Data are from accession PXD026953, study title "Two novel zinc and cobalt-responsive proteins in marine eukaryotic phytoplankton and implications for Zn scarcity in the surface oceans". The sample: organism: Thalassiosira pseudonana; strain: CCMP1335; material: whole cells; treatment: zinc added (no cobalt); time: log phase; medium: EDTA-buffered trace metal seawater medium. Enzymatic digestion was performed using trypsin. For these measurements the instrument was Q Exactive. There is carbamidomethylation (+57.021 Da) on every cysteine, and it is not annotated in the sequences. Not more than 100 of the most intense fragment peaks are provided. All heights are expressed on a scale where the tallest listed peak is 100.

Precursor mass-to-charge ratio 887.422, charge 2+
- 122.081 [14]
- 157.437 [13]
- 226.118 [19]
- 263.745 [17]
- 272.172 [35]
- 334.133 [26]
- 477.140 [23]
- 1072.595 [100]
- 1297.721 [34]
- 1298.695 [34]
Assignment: SDNCPQPGVGMVFLPR - 60%
Marked peaks: 226.12 internal PQ; 272.17 y2; 477.14 b4; 1072.60 y10; 1297.72 y12